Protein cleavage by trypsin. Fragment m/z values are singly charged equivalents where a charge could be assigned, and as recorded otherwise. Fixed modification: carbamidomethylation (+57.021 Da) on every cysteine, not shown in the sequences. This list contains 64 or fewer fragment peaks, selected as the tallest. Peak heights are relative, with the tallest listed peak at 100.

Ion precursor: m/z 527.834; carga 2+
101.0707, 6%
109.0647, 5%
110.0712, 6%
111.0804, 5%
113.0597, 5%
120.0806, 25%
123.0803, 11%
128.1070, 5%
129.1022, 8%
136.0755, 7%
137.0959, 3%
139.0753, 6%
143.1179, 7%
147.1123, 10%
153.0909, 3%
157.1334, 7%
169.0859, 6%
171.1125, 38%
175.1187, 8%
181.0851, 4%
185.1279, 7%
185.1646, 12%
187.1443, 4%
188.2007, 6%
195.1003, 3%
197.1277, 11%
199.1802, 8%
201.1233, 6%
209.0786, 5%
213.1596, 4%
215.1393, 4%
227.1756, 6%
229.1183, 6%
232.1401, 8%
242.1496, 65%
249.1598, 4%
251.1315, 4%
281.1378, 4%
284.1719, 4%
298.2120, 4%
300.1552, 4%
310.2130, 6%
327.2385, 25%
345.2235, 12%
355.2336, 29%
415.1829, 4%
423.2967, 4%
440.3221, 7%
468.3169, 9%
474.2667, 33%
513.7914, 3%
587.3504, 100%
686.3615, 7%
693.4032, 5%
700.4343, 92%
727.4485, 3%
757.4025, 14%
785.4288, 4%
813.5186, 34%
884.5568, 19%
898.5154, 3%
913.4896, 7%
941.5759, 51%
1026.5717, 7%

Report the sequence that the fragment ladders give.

The uncharged mass of the precursor at m/z 527.834 (2+) is 1053.653 Da.

We read the y series from the C-terminus, starting from water plus a proton (19.018):
y1 175.1187: +156.1009 = R
y2 232.1401: +57.0214 = G
y3 345.2235: +113.0834 = L/I
y4 474.2667: +129.0432 = E
y5 587.3504: +113.0837 = L/I
y6 700.4343: +113.0839 = L/I
y7 813.5186: +113.0843 = L/I
y8 884.5568: +71.0382 = A
y9 941.5759: +57.0191 = G
Going from the last y ion to the whole peptide (MH+): 113.08 = L/I

b series, N-terminal residue first, counted from a proton (1.007):
b2 171.1125: +170.1052 = a gap that could be A + V, or G + L/I
b3 242.1496: +71.0371 = A
b4 355.2336: +113.0840 = L/I
b5 468.3169: +113.0833 = L/I

The peptide assignment is LGALLLELGR, for which the calculated mass is 1053.655 Da. These steps cannot tell L from I.

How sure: near certain
Fragment annotation:
| m/z | ion |
|---|---|
| 175.1187 | y1 |
| 232.1401 | y2 |
| 345.2235 | y3 |
| 474.2667 | y4 |
| 587.3504 | y5 |
| 700.4343 | y6 |
| 813.5186 | y7 |
| 884.5568 | y8 |
| 941.5759 | y9 |
| 171.1125 | b2 |
| 242.1496 | b3 |
| 355.2336 | b4 |
| 468.3169 | b5 |
| 143.1179 | a2 |
| 327.2385 | a4 |
| 440.3221 | a5 |
| 157.1334 | int(AL-CO) |
| 185.1279 | int(AL) |
| 199.1802 | int(LL-CO) |
| 227.1756 | int(LL) |
| 298.2120 | int(ALL) |
| 300.1552 | int(ELG) |